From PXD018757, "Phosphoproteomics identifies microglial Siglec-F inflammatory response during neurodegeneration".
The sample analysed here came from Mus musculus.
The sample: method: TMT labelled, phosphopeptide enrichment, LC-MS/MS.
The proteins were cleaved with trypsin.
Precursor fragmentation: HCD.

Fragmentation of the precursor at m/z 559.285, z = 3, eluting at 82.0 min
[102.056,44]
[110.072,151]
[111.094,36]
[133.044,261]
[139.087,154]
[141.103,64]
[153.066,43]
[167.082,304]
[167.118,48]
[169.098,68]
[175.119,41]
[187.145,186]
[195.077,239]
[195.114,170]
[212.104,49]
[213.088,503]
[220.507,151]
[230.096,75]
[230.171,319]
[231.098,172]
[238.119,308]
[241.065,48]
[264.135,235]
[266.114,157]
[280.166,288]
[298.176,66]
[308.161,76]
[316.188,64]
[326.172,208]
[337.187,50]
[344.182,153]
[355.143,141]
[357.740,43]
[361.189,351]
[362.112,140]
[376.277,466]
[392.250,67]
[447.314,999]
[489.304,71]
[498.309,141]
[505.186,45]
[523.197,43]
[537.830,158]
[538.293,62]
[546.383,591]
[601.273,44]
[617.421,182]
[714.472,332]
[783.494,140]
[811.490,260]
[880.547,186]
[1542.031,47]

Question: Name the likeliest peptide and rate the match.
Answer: [Acetyl]-STIC[Carbamidomethyl]PPPS[Phospho]PAVAK[TMT6plex]
Reliability: confident

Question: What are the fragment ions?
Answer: 376.28 is y1, 447.31 is y2, 546.38 is y3, 617.42 is y4, 714.47 is y5, 357.74 is y5 2+, 538.29 is y8 2+, 231.10 is b2, 344.18 is b3, 601.27 is b5, 783.49 is y6-H3PO4, 392.25 is y6-H3PO4 2+, 880.55 is y7-H3PO4, 489.30 is y8-H3PO4 2+, 537.83 is y9-H3PO4 2+, 213.09 is b2-H2O, 326.17 is b3-H2O, 102.06 is a1, 316.19 is a3, 141.10 is int PA-CO, 167.12 is int PP-CO, 169.10 is int PA, 195.11 is int PP, 355.14 is int C[Carbamidomethyl]PP, 362.11 is int PPS[Phospho], 133.04 is imm. C(cam), 230.17 is tag ion

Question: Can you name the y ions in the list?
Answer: y1, y2, y3, y4, y5 and y8.